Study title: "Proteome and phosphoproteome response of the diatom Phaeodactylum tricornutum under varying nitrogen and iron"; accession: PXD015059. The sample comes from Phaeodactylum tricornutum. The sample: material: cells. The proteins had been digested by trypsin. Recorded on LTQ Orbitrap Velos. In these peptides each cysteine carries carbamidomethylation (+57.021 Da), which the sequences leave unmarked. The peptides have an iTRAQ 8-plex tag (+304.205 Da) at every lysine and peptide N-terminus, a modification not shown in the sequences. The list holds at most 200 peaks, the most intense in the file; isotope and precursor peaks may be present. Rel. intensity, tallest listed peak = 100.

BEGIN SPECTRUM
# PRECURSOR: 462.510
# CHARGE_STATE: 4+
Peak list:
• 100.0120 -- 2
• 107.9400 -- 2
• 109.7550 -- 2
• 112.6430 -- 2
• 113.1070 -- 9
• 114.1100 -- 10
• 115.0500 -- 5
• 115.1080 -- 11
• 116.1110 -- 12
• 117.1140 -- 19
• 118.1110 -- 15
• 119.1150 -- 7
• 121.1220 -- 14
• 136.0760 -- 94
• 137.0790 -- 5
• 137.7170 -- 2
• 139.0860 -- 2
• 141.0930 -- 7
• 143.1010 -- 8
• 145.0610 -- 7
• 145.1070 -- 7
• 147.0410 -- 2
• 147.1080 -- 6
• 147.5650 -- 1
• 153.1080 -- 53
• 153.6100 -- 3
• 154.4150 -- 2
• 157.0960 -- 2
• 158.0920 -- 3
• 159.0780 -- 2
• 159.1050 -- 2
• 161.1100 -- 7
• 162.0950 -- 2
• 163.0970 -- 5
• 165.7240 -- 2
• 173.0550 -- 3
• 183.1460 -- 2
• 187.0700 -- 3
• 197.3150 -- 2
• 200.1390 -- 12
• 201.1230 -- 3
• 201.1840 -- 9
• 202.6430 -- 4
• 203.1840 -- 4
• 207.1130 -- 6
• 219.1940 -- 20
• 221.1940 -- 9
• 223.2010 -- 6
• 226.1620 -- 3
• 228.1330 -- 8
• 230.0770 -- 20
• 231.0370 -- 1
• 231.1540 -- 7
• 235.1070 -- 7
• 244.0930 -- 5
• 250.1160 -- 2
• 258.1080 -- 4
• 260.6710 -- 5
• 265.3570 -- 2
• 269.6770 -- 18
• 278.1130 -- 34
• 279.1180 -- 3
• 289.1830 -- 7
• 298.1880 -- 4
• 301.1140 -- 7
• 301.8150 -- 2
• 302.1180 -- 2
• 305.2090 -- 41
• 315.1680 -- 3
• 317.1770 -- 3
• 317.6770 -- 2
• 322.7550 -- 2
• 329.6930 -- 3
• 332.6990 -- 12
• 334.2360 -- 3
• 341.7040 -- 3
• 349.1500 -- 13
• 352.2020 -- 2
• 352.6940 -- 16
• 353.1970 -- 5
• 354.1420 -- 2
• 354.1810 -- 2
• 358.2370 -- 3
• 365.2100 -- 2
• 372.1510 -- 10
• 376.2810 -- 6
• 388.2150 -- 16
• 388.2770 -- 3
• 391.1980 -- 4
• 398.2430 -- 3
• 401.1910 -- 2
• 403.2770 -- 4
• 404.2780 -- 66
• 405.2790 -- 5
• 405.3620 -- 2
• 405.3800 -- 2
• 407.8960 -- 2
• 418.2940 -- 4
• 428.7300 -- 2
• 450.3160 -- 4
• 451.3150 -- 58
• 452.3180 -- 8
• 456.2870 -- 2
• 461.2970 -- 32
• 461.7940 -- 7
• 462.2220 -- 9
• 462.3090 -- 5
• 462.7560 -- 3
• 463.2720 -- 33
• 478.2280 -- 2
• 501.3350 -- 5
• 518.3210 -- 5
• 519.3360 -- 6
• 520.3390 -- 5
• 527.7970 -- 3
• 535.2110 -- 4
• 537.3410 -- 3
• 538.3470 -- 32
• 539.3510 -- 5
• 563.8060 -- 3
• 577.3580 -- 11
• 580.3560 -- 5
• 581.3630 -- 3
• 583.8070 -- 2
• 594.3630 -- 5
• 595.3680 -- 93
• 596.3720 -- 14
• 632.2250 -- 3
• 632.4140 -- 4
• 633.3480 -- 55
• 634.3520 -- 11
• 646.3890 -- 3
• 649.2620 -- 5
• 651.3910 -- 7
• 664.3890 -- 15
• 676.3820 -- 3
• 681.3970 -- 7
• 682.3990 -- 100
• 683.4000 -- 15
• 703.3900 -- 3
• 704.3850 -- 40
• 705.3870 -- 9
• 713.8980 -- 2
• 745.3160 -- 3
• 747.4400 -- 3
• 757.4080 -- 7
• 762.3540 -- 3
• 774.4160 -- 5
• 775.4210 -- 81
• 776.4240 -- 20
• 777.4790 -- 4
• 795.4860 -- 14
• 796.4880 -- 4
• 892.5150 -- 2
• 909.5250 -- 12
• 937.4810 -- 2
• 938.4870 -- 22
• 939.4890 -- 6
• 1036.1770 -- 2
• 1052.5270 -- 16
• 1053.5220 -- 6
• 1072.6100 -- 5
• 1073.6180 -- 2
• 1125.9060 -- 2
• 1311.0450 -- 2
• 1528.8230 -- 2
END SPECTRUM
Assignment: VGGDAAYNLSGSK [confident, 99%]
Formula: C66[13C]14H131N21[15N]2O26; Monoisotopic mass: 1846.0046 Da; Intensity explained: 71%; Bonds covered: 11 of 12; Protein match: Uncharacterized protein (PHATRDRAFT_50236, B7GDE6); Organism: Phaeodactylum tricornutum; Residues the ladder does not order: none
Assignments: {"682.3990": "y(4)+", "136.0760": "imm Y", "595.3680": "y(3)+", "775.4210": "b(6)+", "404.2780": "b(1)+", "451.3150": "y(1)+", "633.3480": "b(4)+", "305.2090": "cleaved tag", "704.3850": "b(5)+", "278.1130": "int. YN", "538.3470": "y(2)+", "938.4870": "b(7)+", "230.0770": "int. GGD", "776.4240": "b(6)+ 13C", "117.1140": "reporter", "269.6770": "y(2)++", "1052.5270": "b(8)+", "118.1110": "reporter", "664.3890": "y(4)-H2O+", "683.4000": "y(4)+ 13C", "596.3720": "y(3)+ 13C", "121.1220": "reporter", "795.4860": "y(5)+", "349.1500": "int. AYN", "332.6990": "y(4)-H2O++", "200.1390": "int. NL-CO", "116.1110": "reporter", "909.5250": "y(6)+", "115.1080": "reporter", "634.3520": "b(4)+ 13C", "577.3580": "y(3)-H2O+", "114.1100": "reporter", "113.1070": "reporter", "705.3870": "b(5)+ 13C", "228.1330": "int. NL", "452.3180": "y(1)+ 13C", "145.0610": "int. SG", "119.1150": "reporter", "301.1140": "int. GGDA", "289.1830": "y(3)-H2O++", "235.1070": "int. AY", "757.4080": "b(6)-H2O+", "1053.5220": "b(8)+ 13C", "939.4890": "b(7)+ 13C", "207.1130": "int. AY-CO", "376.2810": "a(1)+", "520.3390": "y(2)-H2O+", "539.3510": "y(2)+ 13C", "115.0500": "int. GG", "244.0930": "int. GDA", "518.3210": "b(3)+", "405.2790": "b(1)+ 13C", "137.0790": "imm Y 13C", "260.6710": "y(2)-H2O++", "298.1880": "y(3)++", "258.1080": "int. DAA", "796.4880": "y(5)+ 13C", "391.1980": "int. YNL", "777.4790": "y(5)-H2O+", "563.8060": "y(8)-NH3++", "187.0700": "int. DA", "201.1230": "int. LS", "226.1620": "y(1)++", "527.7970": "y(7)-H2O++", "341.7040": "y(4)++", "398.2430": "y(5)++", "173.0550": "int. GD", "279.1180": "int. YN 13C", "478.2280": "int. YNLS", "302.1180": "int. GGDA 13C", "250.1160": "int. YN-CO"}